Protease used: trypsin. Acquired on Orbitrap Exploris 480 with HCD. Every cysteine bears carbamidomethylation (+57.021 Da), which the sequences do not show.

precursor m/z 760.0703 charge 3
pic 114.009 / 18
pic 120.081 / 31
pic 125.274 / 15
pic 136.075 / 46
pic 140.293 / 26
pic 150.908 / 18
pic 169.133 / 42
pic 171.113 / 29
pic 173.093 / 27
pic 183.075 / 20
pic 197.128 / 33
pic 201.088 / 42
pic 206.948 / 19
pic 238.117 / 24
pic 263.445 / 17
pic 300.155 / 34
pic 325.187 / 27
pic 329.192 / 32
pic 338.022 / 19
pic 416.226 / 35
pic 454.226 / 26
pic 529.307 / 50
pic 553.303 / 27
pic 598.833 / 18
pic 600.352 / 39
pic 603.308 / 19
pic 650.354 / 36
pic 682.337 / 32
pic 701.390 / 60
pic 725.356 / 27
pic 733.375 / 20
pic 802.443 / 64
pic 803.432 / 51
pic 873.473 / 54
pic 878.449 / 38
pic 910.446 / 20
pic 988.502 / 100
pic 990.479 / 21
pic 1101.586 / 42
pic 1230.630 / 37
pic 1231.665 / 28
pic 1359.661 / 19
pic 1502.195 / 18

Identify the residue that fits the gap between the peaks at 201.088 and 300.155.
It works out to 99.067, which fits valine (V) (residue mass 99.068).

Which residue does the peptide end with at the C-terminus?
It is arginine (R).

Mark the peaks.
y3 +GPR (329.192); y4 +S (416.226); y5 +L (529.307); y6 +A (600.352); y7 +T (701.390); y8 +T (802.443); y9 +A (873.473); y10 +D (988.502); y11 +I (1101.586); y12 +E (1230.630); b2 +EA (201.088); b3 +V (300.155); b2-H2O (183.075); b8-NH3 (803.432); a2 (173.093); VP-CO internal (169.133); AV internal (171.113); VP internal (197.128); PVQ internal (325.187); PVQE internal (454.226); PVQEVE internal (682.337)

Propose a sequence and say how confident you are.
EAVPVPVQEVEIDATTALSGPR
Confidence in the match: 99%

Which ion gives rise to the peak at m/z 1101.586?
The peak at m/z 1101.586 belongs to y11, i.e. the last 11 residues (IDATTALSGPR), charge 1+.

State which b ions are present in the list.
b2 and b3.

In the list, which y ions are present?
y3, y4, y5, y6, y7, y8, y9, y10, y11 and y12.

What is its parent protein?
NudC domain containing 3 (Nudcd3, A0A8I6A4I4), residues 106 to 127 (other genes whose proteins hold it: 1).